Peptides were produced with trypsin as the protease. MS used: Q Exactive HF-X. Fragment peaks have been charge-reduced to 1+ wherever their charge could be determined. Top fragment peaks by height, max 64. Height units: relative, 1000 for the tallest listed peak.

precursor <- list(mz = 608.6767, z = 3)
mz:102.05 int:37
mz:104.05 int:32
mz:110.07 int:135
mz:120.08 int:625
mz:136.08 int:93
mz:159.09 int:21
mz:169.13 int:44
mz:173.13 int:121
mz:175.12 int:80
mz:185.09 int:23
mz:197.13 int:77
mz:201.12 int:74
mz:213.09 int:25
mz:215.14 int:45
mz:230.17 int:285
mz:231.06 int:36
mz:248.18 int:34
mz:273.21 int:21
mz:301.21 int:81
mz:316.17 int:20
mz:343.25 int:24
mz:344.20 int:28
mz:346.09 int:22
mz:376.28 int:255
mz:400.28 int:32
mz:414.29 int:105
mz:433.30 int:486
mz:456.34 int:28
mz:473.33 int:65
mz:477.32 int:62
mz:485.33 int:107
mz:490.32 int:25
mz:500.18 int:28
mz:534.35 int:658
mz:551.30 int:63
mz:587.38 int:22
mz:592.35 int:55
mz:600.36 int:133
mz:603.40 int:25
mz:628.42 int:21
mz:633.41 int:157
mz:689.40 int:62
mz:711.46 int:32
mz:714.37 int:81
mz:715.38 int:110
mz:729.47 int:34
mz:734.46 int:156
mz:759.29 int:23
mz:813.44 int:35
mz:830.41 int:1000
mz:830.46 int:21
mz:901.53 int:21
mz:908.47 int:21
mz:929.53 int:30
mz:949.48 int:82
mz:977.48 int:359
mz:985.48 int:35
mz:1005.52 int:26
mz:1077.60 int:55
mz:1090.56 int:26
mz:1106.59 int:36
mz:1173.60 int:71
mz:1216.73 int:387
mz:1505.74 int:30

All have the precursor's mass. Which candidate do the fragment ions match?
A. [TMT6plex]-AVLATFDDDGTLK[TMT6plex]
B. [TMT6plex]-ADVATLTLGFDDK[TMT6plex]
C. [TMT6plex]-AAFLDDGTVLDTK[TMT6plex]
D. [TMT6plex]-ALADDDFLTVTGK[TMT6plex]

The peptide is [TMT6plex]-ALADDDFLTVTGK[TMT6plex] (D). Matched b and y ion counts: 3 for A, 3 for B, 5 for C and 13 for D.

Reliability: secure, 99%
Labelled peaks:
376.28,y1
433.30,y2
534.35,y3
633.41,y4
734.46,y5
301.21,b1
414.29,b2
485.33,b3
600.36,b4
715.38,b5
830.41,b6
977.48,b7
1090.56,b8
1173.60,b9-H2O
273.21,a1
949.48,a7
173.13,internal TV-CO
197.13,internal LT-H2O
201.12,internal TV
215.14,internal LT
231.06,internal DD
346.09,internal DDD
120.08,imm(F)
230.17,whole tag